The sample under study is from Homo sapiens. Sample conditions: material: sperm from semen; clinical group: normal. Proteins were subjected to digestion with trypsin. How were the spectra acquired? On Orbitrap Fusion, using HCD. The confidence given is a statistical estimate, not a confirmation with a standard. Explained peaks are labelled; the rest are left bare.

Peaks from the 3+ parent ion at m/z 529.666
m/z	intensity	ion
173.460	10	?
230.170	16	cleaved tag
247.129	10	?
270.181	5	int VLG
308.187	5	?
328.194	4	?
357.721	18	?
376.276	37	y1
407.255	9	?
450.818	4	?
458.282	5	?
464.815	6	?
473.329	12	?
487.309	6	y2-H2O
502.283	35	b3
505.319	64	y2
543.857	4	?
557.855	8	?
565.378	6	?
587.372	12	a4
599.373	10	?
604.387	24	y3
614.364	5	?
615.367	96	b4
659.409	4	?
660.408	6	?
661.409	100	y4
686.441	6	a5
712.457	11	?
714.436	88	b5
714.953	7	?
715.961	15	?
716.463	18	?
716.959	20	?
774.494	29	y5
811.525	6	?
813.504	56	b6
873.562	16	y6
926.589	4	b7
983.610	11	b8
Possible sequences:
1) (tmt)-GTNIVVLGVEK(tmt)	99%
Calculated monoisotopic mass: 1585.9809 Da
Matched intensity: 75%
Bonds covered: 8 of 10
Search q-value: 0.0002
Source protein: Proteasome subunit alpha-type 8 (PSMA8, Q8TAA3)
Position in protein: 39-49
Species: Homo sapiens
Measured neutral mass: 1585.976 Da
Residues whose order the peaks leave open: G1-N3